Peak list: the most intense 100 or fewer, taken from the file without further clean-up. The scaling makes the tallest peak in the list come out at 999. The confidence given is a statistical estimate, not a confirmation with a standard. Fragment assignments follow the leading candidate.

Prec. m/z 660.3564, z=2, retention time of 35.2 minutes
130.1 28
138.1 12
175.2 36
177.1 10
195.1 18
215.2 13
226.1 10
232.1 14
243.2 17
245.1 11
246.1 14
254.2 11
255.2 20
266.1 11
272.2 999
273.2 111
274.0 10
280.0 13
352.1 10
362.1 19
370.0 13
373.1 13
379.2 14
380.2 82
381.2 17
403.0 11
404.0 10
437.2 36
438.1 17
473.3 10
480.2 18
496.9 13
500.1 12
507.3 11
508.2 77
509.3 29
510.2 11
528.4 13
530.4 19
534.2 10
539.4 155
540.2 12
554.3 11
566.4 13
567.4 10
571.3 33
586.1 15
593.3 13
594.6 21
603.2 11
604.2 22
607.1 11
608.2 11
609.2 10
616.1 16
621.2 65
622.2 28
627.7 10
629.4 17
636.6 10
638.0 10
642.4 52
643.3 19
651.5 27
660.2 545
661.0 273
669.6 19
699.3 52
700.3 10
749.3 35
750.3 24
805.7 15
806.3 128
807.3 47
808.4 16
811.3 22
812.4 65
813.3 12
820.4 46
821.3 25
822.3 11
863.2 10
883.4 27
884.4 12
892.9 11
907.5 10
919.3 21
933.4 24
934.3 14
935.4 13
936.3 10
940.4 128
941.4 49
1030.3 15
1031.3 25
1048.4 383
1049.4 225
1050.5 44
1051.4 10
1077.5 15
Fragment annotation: 175.2: y1+, 272.2: y2+, 380.2: b3+, 381.2: b3+ isotope, 437.2: b4+, 508.2: b5+, 509.3: b5+ isotope, 539.4: y10++, 571.3: y5+, 621.2: b6+, 622.2: b6+ isotope, 651.5: precursor-H2O++, 699.3: y6+, 700.3: y6+ isotope, 749.3: b7+, 812.4: y7+, 813.3: y7+ isotope, 820.4: b8+, 821.3: b8+ isotope, 883.4: y8+, 884.4: y8+ isotope, 933.4: b9+, 934.3: b9+ isotope, 940.4: y9+, 941.4: y9+ isotope, 1048.4: b10+, 1049.4: b10+ isotope
Top hit: LEHGALQALDPR
Assignment confidence: 99%
Runners-up: none
Elemental formula: C57H94N18O18; Theoretical neutral mass: 1318.6993 Da; Error: -0.8 ppm; Bond coverage: 10 of 11; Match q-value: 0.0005; Precursor neutral mass: 1318.698 Da

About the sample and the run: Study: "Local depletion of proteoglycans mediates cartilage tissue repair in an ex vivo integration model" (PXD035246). The origin of the sample is Sus scrofa domesticus. The sample: material: articular cartilage explant; medium: SILAC DMEM with 10% dialyzed FBS, heavy arginine and lysine. The proteins underwent trypsin digestion. For these measurements the instrument was Orbitrap Fusion Lumos and fragmentation was done by HCD. Expect fragment mass errors of up to 0.5 m/z.